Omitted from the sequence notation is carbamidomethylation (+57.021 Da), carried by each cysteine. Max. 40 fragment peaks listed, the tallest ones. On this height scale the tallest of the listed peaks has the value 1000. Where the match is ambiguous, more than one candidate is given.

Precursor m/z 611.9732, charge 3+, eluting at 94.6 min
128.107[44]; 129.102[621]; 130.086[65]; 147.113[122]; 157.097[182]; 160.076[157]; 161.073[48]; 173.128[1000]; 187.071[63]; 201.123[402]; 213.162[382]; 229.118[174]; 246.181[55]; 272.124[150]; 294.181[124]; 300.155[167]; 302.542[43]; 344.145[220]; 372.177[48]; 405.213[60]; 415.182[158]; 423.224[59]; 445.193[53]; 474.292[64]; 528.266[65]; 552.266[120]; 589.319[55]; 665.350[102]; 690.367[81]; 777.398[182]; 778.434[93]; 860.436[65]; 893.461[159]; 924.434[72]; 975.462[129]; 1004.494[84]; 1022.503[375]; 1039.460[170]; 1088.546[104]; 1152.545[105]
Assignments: 147.11 = y1 | 246.18 = y2 | 474.29 = y4 | 157.10 = b2 | 272.12 = b3 | 130.09 = y1-NH3 | 129.10 = a2
Top hit: GVDLDALLDMSTEDLVK
Assignment confidence: very likely, 90%
Other contenders: none
Mods: none
Chemical formula: C78H132N18O30S
Calculated mass: 1832.9077 Da
Intensity explained: 20%
Bond coverage: 5 of 16
Residues the ladder does not order: G1-V2, L4-E13, D14-L15

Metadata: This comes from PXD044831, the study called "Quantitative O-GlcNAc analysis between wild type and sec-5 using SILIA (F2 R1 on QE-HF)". The sample was obtained from Arabidopsis thaliana. Conditions of this sample: strain: Col-0; material: whole seedlings; time: 14 days growth; medium: Hoagland nitrogen-free medium with KNO3 (14N) or K15NO3 (15N); extract: LWAC O-GlcNAc glycopeptide enrichment, high-pH reverse-phase fraction; mixed conditions: wild type and sec-5 mutant (14N/15N label swap replicates F2 or R1). The protease here was trypsin. MS instrument: Q Exactive HF | fragmentation: HCD.